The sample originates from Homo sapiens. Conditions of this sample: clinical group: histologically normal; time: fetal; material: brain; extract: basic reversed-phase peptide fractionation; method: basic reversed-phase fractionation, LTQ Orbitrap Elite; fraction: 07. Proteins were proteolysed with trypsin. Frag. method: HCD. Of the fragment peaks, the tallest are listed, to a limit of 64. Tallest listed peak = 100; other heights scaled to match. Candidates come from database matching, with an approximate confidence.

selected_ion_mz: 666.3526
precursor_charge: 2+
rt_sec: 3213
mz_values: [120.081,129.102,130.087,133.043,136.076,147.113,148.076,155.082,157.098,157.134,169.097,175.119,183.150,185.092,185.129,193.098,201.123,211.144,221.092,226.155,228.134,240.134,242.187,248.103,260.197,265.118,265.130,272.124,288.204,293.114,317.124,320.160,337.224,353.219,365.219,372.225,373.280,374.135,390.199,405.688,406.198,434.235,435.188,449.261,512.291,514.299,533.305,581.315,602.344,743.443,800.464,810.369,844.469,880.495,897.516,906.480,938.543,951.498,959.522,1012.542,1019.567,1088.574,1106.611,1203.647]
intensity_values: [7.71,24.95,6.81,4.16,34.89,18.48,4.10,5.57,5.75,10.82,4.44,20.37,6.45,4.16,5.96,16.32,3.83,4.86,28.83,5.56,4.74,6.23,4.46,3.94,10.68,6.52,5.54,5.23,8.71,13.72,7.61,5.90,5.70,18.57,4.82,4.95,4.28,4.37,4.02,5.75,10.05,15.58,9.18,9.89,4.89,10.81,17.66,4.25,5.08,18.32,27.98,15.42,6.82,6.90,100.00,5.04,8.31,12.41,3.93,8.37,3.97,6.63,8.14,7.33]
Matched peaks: 129.102 is internal GV-CO, 136.076 is Y immonium, 155.082 is internal PG, 157.098 is internal GV, 175.119 is y1, 183.150 is internal PI-CO, 193.098 is a2, 211.144 is internal PI, 221.092 is b2, 272.124 is internal GVN[+0.9840], 320.160 is b3, 365.219 is internal PGPI, 372.225 is y7²⁺, 434.235 is y4, 435.188 is b4, 449.261 is y9²⁺, 533.305 is y5, 743.443 is y7, 800.464 is y8, 880.495 is y9-NH3, 897.516 is y9, 1012.542 is y10
Best hit: YGVN[+0.9840]PGPIVGTTR (confident)
PTMs: deamidation on N4 | Calculated monoisotopic mass: 1330.6881 Da | Precursor error: +1.9 ppm | Order not shown by the fragments: Y1-G2, P7-I8, G10-T12